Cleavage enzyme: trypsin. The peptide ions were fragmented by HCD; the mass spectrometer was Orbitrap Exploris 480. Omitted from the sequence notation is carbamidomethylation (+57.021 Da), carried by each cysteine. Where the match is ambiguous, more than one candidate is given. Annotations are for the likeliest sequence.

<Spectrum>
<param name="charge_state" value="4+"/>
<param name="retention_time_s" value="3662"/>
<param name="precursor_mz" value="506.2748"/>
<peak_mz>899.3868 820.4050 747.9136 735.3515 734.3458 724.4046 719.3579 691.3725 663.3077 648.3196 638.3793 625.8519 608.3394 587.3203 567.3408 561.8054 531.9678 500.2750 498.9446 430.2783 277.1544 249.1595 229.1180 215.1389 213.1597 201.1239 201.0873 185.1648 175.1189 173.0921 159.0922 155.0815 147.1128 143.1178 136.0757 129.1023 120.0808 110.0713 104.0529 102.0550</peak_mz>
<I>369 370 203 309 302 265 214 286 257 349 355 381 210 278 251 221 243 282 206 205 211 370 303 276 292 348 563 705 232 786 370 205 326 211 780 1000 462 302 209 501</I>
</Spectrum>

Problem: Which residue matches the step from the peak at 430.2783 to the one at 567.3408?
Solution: Peak-to-peak difference 137.0625; matches histidine (H), residue mass 137.0589.

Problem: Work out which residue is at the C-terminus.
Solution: R, that is, arginine.

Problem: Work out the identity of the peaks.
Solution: 175.12 (y1 +R), 430.28 (y4 +AAI), 567.34 (y5 +H), 638.38 (y6 +A), 561.81 (y11(2+)), 625.85 (y12(2+) +K), 691.37 (y13(2+) +M), 747.91 (y14(2+) +L), 498.94 (y14(3+)), 531.97 (y15(3+) +V), 201.09 (b2 +AE), 173.09 (a2), 102.06 (immonium E), 104.05 (immonium M), 110.07 (immonium H)

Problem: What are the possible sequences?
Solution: {"AEEVVLMKGNEAIAHAAIR": "very strong"}

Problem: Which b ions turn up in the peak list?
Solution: b2.

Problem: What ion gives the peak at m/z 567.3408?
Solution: m/z 567.3408, ion y5, the last 5 residues (HAAIR), charge 1+.

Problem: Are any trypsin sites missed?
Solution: It contains 1, located after K8.

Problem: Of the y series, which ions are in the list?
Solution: y1, y4, y5, y6, y11, y12, y13, y14 and y15.